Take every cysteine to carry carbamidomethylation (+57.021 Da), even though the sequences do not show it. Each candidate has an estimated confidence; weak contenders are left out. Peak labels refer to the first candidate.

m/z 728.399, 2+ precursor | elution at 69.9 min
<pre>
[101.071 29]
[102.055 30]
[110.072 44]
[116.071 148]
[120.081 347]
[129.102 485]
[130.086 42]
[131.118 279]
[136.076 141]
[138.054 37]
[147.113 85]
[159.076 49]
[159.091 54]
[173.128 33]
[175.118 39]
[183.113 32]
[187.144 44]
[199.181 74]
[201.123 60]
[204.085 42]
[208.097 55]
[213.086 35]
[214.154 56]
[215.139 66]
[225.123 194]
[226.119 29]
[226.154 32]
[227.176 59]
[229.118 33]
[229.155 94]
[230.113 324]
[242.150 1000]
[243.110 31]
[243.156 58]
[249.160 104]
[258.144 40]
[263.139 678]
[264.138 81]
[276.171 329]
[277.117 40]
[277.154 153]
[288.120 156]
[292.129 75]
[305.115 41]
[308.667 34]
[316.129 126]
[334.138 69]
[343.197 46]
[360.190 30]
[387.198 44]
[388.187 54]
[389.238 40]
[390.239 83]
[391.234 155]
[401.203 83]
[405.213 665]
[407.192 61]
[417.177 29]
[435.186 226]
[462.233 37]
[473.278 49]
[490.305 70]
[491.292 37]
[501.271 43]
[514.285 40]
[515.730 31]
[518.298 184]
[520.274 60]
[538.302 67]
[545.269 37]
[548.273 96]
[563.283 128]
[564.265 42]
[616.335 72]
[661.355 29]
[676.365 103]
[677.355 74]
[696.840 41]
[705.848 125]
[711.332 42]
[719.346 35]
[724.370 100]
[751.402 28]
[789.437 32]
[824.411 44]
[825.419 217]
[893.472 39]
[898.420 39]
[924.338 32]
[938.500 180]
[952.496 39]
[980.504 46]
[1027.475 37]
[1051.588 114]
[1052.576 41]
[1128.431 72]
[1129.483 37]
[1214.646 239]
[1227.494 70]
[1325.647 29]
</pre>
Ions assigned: 242.150 [b2]; 263.139 [y2]; 405.213 [b3]; 120.081 [immonium F]; 276.171 [FK internal]; 1214.646 [y10]; 435.186 [TGEF internal]; 825.419 [y7]; 225.123 [b2-NH3]; 518.298 [b4]; 938.500 [y8]; 288.120 [TGE internal]; 391.234 [y3]; 277.154 [YL internal]; 136.076 [immonium Y]; 316.129 [GEF-H2O internal]; 1051.588 [y9]; 249.160 [YL-CO internal]; 724.370 [y6]; 401.203 [ITGE internal]; 390.239 [YLI internal]; 292.129 [QY internal]; 199.181 [LI-CO internal]; 490.305 [a4]; 334.138 [GEF internal]; 538.302 [y4]; 215.139 [IT internal]; 227.176 [LI internal]; 214.154 [a2]; 388.187 [b3-NH3]; 159.076 [TG internal]; 187.144 [IT-CO internal]; 387.198 [b3-H2O]; 501.271 [b4-NH3]; 277.117 [EF internal]; 462.233 [GEFK internal]; 226.154 [KP internal]; 102.055 [immonium E]; 101.071 [immonium Q]
Sequence: IQYLITGEFKPF
Confidence in the match: 0.99
Chemical formula: C72H106N14O18; Calculated monoisotopic mass: 1454.7810 Da; Backbone bonds with an ion: 8 of 11; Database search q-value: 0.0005; Protein match: Lipase domain-containing protein (PSYICH_LOCUS15414, A0A9P0GN48); Protein positions: 388-399; Neutral mass: 1454.783 Da; Specificity: one end was not made by the enzyme; Residues the ladder does not order: I1-Q2, G7-E8, P11-F12

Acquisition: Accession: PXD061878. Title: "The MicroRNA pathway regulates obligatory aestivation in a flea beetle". Species sampled: Psylliodes chrysocephalus. Enzyme: trypsin. Fragmentation was carried out by HCD, with Q Exactive as the instrument.